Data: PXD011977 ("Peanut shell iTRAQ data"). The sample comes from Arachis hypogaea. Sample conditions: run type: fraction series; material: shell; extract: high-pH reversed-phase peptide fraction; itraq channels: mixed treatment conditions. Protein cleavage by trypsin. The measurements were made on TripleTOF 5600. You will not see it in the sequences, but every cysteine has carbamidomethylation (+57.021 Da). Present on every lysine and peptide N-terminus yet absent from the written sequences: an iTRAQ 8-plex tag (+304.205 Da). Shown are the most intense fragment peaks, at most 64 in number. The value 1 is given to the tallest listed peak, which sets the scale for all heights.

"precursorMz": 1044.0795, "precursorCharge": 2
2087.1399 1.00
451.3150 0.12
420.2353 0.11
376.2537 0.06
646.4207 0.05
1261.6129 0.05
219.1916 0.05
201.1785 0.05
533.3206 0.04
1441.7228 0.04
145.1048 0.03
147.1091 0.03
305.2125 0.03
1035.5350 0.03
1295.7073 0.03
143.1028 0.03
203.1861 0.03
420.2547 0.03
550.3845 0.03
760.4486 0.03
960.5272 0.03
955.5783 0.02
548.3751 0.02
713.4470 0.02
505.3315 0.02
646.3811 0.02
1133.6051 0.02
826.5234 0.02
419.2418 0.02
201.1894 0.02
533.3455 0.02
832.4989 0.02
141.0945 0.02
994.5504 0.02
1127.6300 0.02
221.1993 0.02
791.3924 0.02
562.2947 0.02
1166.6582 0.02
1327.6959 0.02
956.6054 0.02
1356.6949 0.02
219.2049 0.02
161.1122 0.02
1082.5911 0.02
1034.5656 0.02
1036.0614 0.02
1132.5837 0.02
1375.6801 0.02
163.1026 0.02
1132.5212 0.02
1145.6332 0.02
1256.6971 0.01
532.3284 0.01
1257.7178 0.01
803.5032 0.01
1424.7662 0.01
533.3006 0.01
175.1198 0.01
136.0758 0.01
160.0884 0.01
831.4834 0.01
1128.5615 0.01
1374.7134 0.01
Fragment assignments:
2087.1399	precursor
451.3150	y_1
420.2353	b_1
1261.6129	b_9
533.3206	b_2
1441.7228	y_10
305.2125	tag ion
550.3845	y_2
760.4486	b_4
960.5272	b_6
955.5783	y_5
713.4470	y_3
505.3315	a_2
826.5234	y_4
1127.6300	y_7
1327.6959	y_9
1356.6949	b_10-18
1132.5837	b_8
136.0758	imm(Y)
831.4834	b_5
1374.7134	b_10
Call: DILNAEGDEIYVK (firm, 99%)
Modifications: only the fixed ones
Mass error: +1.8 ppm
Matched intensity: 63%
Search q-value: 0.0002